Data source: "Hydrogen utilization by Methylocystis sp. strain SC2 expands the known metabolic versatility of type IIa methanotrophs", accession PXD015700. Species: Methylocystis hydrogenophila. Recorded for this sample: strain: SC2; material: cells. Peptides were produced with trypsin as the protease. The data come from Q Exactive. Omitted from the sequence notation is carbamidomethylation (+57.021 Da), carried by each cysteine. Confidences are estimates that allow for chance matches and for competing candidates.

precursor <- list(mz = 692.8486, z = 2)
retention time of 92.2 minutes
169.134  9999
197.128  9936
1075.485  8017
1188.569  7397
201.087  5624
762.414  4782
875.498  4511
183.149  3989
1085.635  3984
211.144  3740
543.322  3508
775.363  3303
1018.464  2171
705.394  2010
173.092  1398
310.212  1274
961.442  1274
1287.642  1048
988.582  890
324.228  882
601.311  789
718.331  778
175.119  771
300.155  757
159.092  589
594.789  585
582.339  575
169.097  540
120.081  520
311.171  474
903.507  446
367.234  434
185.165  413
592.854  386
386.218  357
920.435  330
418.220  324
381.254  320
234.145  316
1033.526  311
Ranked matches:
1) PVIGGWGGGWGWR: confident, 99%
Intensity explained: 53%
Cleavages seen: 8 of 12
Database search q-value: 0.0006
Protein: Uncharacterized protein (EHO51_04060, A0A3G8M2S8)
Location: 130-142
Marked peaks:
169.134  9999 = a2
197.128  9936 = b2
1075.485  8017 = y10
1188.569  7397 = y11
201.087  5624 = n/a
762.414  4782 = n/a
875.498  4511 = n/a
183.149  3989 = n/a
1085.635  3984 = n/a
211.144  3740 = n/a
543.322  3508 = n/a
775.363  3303 = y7
1018.464  2171 = y9
705.394  2010 = n/a
173.092  1398 = n/a
310.212  1274 = b3
961.442  1274 = y8
1287.642  1048 = y12
988.582  890 = n/a
324.228  882 = n/a
601.311  789 = n/a
718.331  778 = n/a
175.119  771 = y1
300.155  757 = n/a
159.092  589 = immonium W
594.789  585 = y11(2+)
582.339  575 = n/a
169.097  540 = n/a
120.081  520 = n/a
311.171  474 = n/a
903.507  446 = n/a
367.234  434 = b4
185.165  413 = n/a
592.854  386 = n/a
386.218  357 = n/a
920.435  330 = n/a
418.220  324 = y3
381.254  320 = n/a
234.145  316 = n/a
1033.526  311 = n/a